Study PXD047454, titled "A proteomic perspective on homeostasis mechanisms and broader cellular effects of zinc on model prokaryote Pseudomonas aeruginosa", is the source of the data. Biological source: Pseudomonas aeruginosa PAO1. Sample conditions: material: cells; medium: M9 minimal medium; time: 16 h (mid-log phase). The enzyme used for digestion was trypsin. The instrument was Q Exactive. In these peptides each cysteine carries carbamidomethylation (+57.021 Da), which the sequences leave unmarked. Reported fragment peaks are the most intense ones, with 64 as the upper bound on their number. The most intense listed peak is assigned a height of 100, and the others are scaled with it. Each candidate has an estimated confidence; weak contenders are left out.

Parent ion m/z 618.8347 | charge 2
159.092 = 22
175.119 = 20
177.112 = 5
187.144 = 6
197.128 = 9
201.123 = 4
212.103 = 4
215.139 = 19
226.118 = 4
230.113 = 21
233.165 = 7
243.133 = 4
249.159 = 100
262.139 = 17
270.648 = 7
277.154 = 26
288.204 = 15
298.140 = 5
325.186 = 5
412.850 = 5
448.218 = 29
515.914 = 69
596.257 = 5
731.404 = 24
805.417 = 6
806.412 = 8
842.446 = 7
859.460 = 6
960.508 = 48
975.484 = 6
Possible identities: {"YLTQLGLWDK": "99%"}
Modified residues: none | Calculated monoisotopic mass: 1235.6550 Da | Precursor mass error: -0.1 ppm | Intensity explained: 66% | Cleavages seen: 5 of 9 | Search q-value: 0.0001 | Precursor neutral mass: 1235.655 Da
Identified fragments: 249.159: a2, 960.508: y8, 448.218: y3, 277.154: b2, 731.404: y6, 159.092: Imm-W, 230.113: internal TQ, 215.139: internal LT, 262.139: y2, 197.128: internal LT-H2O, 842.446: y7-NH3, 859.460: y7, 187.144: internal LT-CO, 212.103: internal TQ-H2O